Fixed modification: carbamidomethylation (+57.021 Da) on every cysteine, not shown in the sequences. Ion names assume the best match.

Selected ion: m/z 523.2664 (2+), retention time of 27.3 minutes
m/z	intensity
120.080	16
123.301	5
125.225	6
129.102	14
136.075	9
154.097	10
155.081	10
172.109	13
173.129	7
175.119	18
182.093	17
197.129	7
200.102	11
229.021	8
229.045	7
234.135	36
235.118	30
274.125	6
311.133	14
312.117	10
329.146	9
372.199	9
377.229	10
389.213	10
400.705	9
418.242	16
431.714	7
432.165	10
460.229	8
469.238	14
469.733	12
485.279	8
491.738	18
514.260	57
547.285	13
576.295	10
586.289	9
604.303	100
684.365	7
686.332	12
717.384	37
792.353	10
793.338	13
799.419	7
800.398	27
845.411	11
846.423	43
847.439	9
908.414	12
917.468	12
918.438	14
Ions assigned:
mz,ion
172.109,a2
175.119,y1
182.093,b2-H2O
200.102,b2
311.133,b3-H2O
312.117,b3-NH3
329.146,b3
418.242,y4
514.260,precursor-H2O²⁺
547.285,y5
586.289,y6-H2O
604.303,y6
717.384,y7
846.423,y8
917.468,y9
Proposed sequence: QAEIGEGSVR
Probability correct: 0.99
Chemical formula: C42H72N14O17; Backbone bonds with an ion: 7 of 9; Species: Homo sapiens; Precursor neutral mass: 1044.518 Da; Stretches of unproven order: G7-V9

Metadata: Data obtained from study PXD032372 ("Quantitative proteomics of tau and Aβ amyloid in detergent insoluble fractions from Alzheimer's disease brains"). The sample was taken from Homo sapiens. Sample conditions: material: frontal cortex; clinical group: Alzheimer's disease. Peptides were generated by digestion with trypsin. Instrument = Orbitrap Eclipse; fragmentation = HCD.